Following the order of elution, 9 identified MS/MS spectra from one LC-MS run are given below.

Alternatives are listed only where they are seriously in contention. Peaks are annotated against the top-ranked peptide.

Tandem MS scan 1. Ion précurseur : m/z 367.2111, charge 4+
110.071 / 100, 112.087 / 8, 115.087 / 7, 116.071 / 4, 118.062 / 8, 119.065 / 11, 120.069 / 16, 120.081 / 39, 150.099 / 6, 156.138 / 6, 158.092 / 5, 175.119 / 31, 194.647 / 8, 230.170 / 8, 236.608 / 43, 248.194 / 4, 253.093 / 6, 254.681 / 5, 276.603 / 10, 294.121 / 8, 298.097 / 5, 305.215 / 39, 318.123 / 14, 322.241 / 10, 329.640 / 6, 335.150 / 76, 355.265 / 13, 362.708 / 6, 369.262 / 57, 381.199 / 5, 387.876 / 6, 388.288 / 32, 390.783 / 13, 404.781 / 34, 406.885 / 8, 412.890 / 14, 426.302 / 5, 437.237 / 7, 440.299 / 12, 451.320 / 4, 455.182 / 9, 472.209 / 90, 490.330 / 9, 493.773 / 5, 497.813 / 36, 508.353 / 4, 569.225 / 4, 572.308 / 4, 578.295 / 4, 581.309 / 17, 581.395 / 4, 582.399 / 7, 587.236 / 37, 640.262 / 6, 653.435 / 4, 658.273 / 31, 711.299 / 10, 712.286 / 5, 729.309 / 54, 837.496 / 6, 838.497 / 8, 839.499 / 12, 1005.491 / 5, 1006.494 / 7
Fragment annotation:
ion	m/z
y(1) +R	175.119
y(2) +C[Carbamidomethyl]	335.150
y(3) +H	472.209
y(3)^2	236.608
y(4) +D	587.236
y(4)^2	294.121
y(5) +A	658.273
y(5)^2	329.640
y(6) +A	729.309
b(1)^2 +[TMTpro]-K[TMTpro]	369.262
b(2)^2 +A	404.781
b(3)^2 +A	440.299
b(4)^2 +D	497.813
y(1)-NH3	158.092
y(2)-NH3	318.123
y(3)-NH3	455.182
y(4)-H2O	569.225
y(5)-H2O	640.262
y(6)-H2O	711.299
y(6)-NH3	712.286
parent-H2O^4	362.708
internal DH	253.093
internal HC[Carbamidomethyl]	298.097
imm(H)	110.071
imm(R-NH3)	112.087
cleaved tag	305.215
First choice: [TMTpro]-K[TMTpro]AADHC[Carbamidomethyl]R, 99%

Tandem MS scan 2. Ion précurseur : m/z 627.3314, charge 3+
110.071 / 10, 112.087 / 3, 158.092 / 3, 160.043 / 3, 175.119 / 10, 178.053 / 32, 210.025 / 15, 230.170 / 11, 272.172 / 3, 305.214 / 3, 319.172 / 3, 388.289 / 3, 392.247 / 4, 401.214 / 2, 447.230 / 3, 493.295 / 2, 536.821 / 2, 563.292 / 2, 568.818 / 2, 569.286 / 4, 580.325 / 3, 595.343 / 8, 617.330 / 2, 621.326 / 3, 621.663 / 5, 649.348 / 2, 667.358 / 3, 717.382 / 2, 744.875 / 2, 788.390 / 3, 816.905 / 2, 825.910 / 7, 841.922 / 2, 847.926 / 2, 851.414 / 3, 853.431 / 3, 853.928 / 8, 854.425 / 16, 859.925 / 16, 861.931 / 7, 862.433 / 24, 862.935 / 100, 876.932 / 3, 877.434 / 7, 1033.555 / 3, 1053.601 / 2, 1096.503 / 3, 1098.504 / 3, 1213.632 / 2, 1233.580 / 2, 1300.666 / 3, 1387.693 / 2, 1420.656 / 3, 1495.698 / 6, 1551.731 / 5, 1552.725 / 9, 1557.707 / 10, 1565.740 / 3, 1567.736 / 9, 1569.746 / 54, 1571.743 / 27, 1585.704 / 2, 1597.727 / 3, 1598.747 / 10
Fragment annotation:
ion	m/z
y(1) +R	175.119
y(3) +GS	319.172
y(4) +Q	447.230
y(7) +SSK[TMTpro]	1053.601
y(8) +C[Carbamidomethyl]	1213.632
y(9) +S	1300.666
y(10) +S	1387.693
y(11)^2 +T	744.875
b(1) +[TMTpro]-S	392.247
b(2) +T	493.295
b(3) +S	580.325
b(4) +S	667.358
b(8)^2	717.382
b(11)^2 +QGS	853.431
y(1)-NH3	158.092
b(4)-H2O	649.348
parent-H2O^3	621.326
imm(R-NH3)	112.087
cleaved tag	305.214
parent-H2O^3 iso1	621.663
First choice: [TMTpro]-STSSC[Carbamidomethyl]SSK[TMTpro]QGSR, 90%

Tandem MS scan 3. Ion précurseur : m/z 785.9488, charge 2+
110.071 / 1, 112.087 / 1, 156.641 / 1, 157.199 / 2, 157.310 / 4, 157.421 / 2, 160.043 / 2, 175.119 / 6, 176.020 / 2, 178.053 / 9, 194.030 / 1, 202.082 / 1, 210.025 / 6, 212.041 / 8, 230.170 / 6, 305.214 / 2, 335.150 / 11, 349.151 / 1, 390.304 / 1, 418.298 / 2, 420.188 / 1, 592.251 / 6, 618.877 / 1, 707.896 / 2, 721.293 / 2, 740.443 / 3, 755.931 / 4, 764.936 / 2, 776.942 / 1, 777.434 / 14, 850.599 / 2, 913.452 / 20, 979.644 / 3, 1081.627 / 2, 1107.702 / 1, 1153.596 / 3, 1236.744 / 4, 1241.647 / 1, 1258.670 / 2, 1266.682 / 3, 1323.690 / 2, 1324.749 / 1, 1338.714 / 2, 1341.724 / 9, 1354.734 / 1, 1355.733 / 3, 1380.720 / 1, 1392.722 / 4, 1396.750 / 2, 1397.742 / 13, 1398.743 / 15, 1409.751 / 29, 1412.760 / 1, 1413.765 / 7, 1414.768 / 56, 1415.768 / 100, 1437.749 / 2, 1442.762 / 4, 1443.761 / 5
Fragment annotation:
ion	m/z
y(1) +R	175.119
y(2) +C[Carbamidomethyl]	335.150
y(4) +QE	592.251
y(5) +E	721.293
y(6) +K[TMTpro]	1153.596
b(1) +[TMTpro]-L	418.298
b(2) +K[TMTpro]	850.599
b(3) +E	979.644
b(4) +Q	1107.702
b(5) +E	1236.744
b(5)^2	618.877
a(1)	390.304
parent-H2O^2	776.942
parent-NH3^2	777.434
imm(R-NH3)	112.087
cleaved tag	305.214
First choice: [TMTpro]-LK[TMTpro]EQEC[Carbamidomethyl]R, 90%

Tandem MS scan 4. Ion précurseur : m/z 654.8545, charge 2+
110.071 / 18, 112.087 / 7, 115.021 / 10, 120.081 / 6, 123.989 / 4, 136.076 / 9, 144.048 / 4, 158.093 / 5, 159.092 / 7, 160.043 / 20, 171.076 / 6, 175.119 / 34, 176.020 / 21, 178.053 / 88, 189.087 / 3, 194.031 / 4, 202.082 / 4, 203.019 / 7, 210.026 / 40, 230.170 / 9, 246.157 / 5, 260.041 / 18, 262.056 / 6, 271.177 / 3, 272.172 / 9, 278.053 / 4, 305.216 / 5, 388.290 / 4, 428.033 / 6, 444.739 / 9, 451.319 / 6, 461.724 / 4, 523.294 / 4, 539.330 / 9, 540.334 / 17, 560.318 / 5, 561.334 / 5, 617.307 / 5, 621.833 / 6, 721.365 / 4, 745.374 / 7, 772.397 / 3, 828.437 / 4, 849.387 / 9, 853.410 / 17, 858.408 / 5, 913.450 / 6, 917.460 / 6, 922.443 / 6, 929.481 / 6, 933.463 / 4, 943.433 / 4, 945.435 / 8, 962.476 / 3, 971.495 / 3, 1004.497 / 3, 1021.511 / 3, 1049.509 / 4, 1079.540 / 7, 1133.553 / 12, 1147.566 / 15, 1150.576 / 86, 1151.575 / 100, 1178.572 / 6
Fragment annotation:
ion	m/z
y(1) +R	175.119
y(8)	933.463
b(3) +[TMTpro]-ANA	561.334
b(4) +C[Carbamidomethyl]	721.365
b(6) +NS	922.443
b(7) +V	1021.511
y(1)-NH3	158.093
y(2)-NH3	271.177
imm(R-NH3)	112.087
cleaved tag	305.216
First choice: [TMTpro]-ANAC[Carbamidomethyl]NSVIR, 90%

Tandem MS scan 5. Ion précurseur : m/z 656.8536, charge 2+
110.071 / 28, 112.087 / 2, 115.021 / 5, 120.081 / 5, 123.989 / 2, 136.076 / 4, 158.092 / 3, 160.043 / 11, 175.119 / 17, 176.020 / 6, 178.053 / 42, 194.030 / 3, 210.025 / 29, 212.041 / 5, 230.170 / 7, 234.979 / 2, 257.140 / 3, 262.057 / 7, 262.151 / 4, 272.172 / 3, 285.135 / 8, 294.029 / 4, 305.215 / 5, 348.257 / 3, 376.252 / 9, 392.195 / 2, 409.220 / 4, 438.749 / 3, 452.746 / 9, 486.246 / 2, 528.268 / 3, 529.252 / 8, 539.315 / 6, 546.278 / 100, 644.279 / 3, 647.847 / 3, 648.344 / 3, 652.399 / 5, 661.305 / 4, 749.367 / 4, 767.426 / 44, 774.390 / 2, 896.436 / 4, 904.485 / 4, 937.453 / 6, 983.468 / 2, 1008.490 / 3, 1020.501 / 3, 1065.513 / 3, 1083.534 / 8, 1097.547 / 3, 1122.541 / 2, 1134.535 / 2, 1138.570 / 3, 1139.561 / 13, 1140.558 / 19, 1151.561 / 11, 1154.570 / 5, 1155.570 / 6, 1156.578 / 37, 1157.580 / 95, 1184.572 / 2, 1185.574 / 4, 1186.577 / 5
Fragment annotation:
ion	m/z
y(1) +R	175.119
y(2) +S	262.151
y(3) +F	409.220
y(4) +H	546.278
y(5) +D	661.305
y(6) +L	774.390
y(7) +Y	937.453
b(1) +[TMTpro]-A	376.252
b(2) +Y	539.315
b(3) +L	652.399
b(4) +D	767.426
b(5) +H	904.485
b(5)^2	452.746
y(1)-NH3	158.092
y(3)-NH3	392.195
y(4)-H2O	528.268
y(4)-NH3	529.252
y(5)-NH3	644.279
a(1)	348.257
parent-H2O^2	647.847
parent-NH3^2	648.344
internal HF-CO	257.140
internal HF	285.135
imm(H)	110.071
imm(R-NH3)	112.087
imm(F)	120.081
imm(Y)	136.076
cleaved tag	305.215
First choice: [TMTpro]-AYLDHFSR, 99%

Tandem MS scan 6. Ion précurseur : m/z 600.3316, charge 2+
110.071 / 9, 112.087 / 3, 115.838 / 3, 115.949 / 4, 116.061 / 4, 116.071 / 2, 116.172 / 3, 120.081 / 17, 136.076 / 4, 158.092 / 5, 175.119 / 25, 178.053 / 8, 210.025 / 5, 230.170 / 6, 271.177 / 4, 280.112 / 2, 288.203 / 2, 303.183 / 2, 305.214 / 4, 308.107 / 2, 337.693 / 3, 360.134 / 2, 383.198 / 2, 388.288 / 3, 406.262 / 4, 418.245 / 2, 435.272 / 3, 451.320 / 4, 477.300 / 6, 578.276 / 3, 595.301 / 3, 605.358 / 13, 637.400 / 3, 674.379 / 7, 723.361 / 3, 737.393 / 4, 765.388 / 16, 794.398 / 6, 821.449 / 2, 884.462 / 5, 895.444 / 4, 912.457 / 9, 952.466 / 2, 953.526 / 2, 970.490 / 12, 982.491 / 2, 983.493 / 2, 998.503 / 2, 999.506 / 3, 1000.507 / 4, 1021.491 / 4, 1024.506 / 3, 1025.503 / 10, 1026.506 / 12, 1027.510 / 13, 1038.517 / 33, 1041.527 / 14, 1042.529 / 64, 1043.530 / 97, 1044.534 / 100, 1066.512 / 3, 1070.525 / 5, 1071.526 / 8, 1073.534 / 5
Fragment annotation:
ion	m/z
y(1) +R	175.119
y(2) +L	288.203
y(3) +F	435.272
y(4) +C[Carbamidomethyl]	595.301
y(5) +Q	723.361
y(6) +A	794.398
b(1) +[TMTpro]-T	406.262
b(2) +A	477.300
b(3) +Q	605.358
b(4) +C[Carbamidomethyl]	765.388
b(5) +F	912.457
y(1)-NH3	158.092
y(2)-NH3	271.177
y(3)-NH3	418.245
y(4)-NH3	578.276
a(4)	737.393
a(5)	884.462
internal AQC[Carbamidomethyl]	360.134
imm(R-NH3)	112.087
imm(F)	120.081
cleaved tag	305.214
First choice: [TMTpro]-TAQC[Carbamidomethyl]FLR, 99%

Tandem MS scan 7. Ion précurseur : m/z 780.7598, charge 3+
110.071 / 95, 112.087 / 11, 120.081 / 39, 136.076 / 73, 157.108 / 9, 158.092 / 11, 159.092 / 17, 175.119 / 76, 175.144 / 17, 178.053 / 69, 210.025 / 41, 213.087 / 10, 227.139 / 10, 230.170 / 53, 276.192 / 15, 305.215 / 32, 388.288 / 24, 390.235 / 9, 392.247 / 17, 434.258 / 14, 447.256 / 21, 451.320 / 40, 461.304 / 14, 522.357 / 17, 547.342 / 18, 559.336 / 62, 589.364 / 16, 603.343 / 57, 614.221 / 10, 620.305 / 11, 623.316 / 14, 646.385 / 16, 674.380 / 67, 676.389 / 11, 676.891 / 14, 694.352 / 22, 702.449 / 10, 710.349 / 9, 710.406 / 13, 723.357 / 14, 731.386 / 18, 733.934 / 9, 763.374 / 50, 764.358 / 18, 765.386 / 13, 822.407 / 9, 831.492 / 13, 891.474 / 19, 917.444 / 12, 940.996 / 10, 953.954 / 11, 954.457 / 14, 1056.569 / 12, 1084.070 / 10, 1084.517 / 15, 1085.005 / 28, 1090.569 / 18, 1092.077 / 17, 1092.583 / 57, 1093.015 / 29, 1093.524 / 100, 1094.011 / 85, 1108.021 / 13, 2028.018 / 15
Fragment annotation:
ion	m/z
y(1) +R	175.119
y(4) +VWV	559.336
y(6) +GD	731.386
y(8) +GE	917.444
b(2) +[TMTpro]-GV	461.304
b(3) +Q	589.364
b(4) +L	702.449
b(5) +E	831.492
b(11)^2	891.474
b(12)^2 +V	940.996
y(1)-H2O	157.108
y(1)-NH3	158.092
imm(R-NH3)	112.087
imm(W)	159.092
cleaved tag	305.215
First choice: [TMTpro]-GVQLEC[Carbamidomethyl]K[TMTpro]GEGDVWVR, 99%

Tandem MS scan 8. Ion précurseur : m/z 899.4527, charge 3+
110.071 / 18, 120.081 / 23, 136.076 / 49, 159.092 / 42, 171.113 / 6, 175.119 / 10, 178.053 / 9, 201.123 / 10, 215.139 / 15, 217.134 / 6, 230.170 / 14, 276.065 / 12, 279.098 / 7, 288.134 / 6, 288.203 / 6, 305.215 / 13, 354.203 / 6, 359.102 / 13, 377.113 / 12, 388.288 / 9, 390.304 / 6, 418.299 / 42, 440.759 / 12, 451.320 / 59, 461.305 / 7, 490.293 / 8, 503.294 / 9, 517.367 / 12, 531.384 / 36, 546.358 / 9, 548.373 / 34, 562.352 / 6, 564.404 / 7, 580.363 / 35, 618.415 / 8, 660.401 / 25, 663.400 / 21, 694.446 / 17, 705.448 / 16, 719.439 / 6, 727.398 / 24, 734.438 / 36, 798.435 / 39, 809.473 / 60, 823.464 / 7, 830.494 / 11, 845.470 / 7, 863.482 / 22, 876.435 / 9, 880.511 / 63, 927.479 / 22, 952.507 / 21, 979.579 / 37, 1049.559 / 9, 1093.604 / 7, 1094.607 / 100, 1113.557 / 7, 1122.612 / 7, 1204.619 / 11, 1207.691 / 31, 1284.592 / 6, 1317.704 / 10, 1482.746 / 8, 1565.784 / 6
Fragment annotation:
ion	m/z
y(1) +K[TMTpro]	451.320
y(2) +E	580.363
y(3) +M[Oxidation]	727.398
y(4) +A	798.435
y(5) +E	927.479
y(6) +W	1113.557
b(1) +[TMTpro]-L	418.299
b(2) +I	531.384
b(3) +Y	694.446
b(4) +D	809.473
b(5) +A	880.511
b(6) +V	979.579
b(7) +D	1094.607
b(8) +I	1207.691
b(10) +C[Carbamidomethyl]D	1482.746
y(2)-H2O	562.352
y(3)-CH4SO	663.400
y(4)-CH4SO	734.438
y(5)-CH4SO	863.482
y(6)-CH4SO	1049.559
b(11)-H2O	1565.784
a(1)	390.304
internal AV	171.113
internal C[Carbamidomethyl]D	276.065
internal YD	279.098
internal TW	288.134
internal C[Carbamidomethyl]DT-H2O	359.102
internal C[Carbamidomethyl]DT	377.113
imm(Y)	136.076
imm(W)	159.092
cleaved tag	305.215
First choice: [TMTpro]-LIYDAVDIC[Carbamidomethyl]DTWEAM[Oxidation]EK[TMTpro], 99%

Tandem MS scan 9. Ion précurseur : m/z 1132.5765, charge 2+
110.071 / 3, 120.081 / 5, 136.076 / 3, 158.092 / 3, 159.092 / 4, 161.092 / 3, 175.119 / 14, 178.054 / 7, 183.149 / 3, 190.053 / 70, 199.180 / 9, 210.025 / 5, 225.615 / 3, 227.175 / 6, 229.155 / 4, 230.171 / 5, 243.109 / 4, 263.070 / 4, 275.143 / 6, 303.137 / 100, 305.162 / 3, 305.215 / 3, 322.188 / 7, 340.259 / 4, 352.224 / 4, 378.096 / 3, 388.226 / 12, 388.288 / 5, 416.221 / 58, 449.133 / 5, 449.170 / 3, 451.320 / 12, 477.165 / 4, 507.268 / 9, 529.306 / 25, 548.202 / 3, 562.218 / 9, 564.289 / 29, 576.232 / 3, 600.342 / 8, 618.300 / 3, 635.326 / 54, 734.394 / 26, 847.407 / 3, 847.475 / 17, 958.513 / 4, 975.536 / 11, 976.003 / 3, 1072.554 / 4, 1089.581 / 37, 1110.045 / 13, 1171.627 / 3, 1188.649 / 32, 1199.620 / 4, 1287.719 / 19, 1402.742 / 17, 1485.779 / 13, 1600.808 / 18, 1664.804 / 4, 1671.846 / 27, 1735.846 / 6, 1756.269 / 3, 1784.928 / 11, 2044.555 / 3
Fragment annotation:
ion	m/z
y(1) +R	175.119
y(2) +F	322.188
y(4) +GQ	507.268
y(5) +G	564.289
y(6) +A	635.326
y(7) +V	734.394
y(8) +L	847.475
y(9) +Q	975.536
y(10) +N	1089.581
y(11) +V	1188.649
y(12) +V	1287.719
y(13) +D	1402.742
y(15) +DM[Oxidation]	1664.804
y(16) +A	1735.846
b(1) +[Acetyl]-M[Oxidation]	190.053
b(2) +L	303.137
b(3) +L	416.221
b(4) +L	529.306
b(5) +A	600.342
y(1)-NH3	158.092
y(2)-NH3	305.162
y(6)-NH3	618.300
y(9)-NH3	958.513
y(10)-NH3	1072.554
y(11)-NH3	1171.627
y(14)-CH4SO	1485.779
y(15)-CH4SO	1600.808
y(16)-CH4SO	1671.846
y(17)-CH4SO	1784.928
b(3)-CH4SO	352.224
a(2)	275.143
a(3)	388.226
internal LL-CO	199.180
internal LL	227.175
internal NQ	243.109
internal DM[Oxidation]	263.070
internal LLL	340.259
internal DM[Oxidation]D	378.096
internal ADM[Oxidation]D	449.133
internal DM[Oxidation]DV	477.165
imm(F)	120.081
First choice: [Acetyl]-M[Oxidation]LLLADM[Oxidation]DVVNQLVAGGQFR, 99%

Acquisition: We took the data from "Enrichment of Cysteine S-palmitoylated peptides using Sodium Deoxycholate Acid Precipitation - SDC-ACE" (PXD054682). The study covers Acyrthosiphon pisum and Mus musculus. The sample: material: tissue membrane protein fraction (pooled TMT mix of six tissues); tmt channels: kidney, heart, brain, liver, brown adipose tissue, white adipose tissue (2 replicates each), tissue mixture; extract: SDC-ACE enriched de-palmitoylated peptides; method: TMTpro labelling, high pH RP fractionation, Orbitrap Exploris 480, HCD; fraction: high pH fraction 05. Digestion was done with trypsin. Which fragmentation method? HCD.